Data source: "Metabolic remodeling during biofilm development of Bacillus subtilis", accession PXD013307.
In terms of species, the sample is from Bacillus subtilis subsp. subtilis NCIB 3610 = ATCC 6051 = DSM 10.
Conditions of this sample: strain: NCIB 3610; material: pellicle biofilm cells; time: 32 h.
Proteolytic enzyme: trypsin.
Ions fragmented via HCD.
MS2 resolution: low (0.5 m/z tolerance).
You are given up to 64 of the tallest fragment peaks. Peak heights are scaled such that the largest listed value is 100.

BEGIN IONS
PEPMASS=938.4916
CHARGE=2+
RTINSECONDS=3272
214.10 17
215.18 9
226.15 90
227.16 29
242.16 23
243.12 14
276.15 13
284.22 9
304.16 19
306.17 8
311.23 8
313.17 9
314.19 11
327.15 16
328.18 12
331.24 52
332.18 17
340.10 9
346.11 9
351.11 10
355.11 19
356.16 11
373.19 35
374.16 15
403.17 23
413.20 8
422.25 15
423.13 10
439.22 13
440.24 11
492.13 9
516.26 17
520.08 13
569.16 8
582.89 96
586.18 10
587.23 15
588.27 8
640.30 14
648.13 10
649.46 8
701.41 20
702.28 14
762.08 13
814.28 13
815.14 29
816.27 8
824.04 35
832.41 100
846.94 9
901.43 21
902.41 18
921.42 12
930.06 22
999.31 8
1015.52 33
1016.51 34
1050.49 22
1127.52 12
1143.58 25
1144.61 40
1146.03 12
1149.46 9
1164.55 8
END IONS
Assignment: VNPQFFQNSINALVER
Posterior probability: 99%
Other contenders: none
Molecular formula: C84H130N24O25; Calculated monoisotopic mass: 1874.9639 Da; Precursor mass error: +2.5 ppm; Intensity explained: 27%; Backbone bonds with an ion: 12 of 15; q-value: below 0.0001; Observed mass: 1874.969 Da; Residues whose order the peaks leave open: V1-N2, S9-I10, E15-R16
Assigned peaks: y2 at 304.16 | y3 at 403.17 | y4 at 516.26 | y5 at 587.23 | y6 at 701.41 | y8 at 901.43 | y9 at 1015.52 | y10 at 1143.58 | y14^2 at 832.41 | b2 at 214.10 | b3 at 311.23 | b4 at 439.22 | b5 at 586.18 | b4-NH3 at 422.25 | b5-NH3 at 569.16